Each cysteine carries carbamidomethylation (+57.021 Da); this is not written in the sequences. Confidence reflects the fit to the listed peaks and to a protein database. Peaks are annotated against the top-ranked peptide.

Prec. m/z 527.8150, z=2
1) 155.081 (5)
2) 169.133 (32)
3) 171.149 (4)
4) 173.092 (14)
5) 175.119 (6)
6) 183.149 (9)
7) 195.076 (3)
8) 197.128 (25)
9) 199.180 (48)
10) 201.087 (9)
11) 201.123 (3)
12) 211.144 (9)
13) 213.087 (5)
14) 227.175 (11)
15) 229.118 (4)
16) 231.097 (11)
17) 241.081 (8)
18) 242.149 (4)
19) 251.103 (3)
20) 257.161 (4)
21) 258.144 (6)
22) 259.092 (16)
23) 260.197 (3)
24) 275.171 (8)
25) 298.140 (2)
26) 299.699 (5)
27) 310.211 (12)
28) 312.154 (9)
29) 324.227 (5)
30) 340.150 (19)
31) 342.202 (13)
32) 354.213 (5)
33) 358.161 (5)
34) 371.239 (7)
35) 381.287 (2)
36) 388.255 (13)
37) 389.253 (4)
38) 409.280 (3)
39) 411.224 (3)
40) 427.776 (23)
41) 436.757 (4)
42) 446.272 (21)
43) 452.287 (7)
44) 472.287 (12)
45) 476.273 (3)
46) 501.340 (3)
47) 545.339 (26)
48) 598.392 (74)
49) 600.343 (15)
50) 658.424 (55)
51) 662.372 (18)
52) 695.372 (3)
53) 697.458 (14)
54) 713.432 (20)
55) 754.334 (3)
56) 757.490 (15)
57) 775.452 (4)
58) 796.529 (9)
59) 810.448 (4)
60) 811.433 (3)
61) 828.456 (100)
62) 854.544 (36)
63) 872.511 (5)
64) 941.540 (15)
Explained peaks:
* 175.12 = y1
* 389.25 = y3
* 446.27 = y4
* 545.34 = y5
* 658.42 = y6
* 757.49 = y7
* 854.54 = y8
* 427.78 = y8^2
* 201.09 = b2
* 298.14 = b3
* 371.24 = y3-H2O
* 173.09 = a2
* 310.21 = internal PVL
* 409.28 = internal PVLV
Peptide call: AEPVLVGITR [very high]
Modified residues: none; Calculated monoisotopic mass: 1053.6182 Da; From protein: DNA-directed RNA polymerase subunit beta' (rpoC, O67763); Position in protein: 1487-1496; Protein's organism: Aquifex aeolicus; Precursor neutral mass: 1053.615 Da; Order not fixed by the main ion series: A1-E2, I8-T9
Probable second peptide in the scan: IIDLQTPVR [z=2] - b2 227.18, b3 342.20, y4 472.29, y5 600.34, y6 713.43, y7 828.46, y8 941.54

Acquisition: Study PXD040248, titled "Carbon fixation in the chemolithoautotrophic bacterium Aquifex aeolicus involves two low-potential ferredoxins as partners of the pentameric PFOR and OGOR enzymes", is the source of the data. Material from Aquifex aeolicus was analysed. Proteolytic enzyme: trypsin. Mass spectrometer: Q Exactive. Fragmentation method: HCD.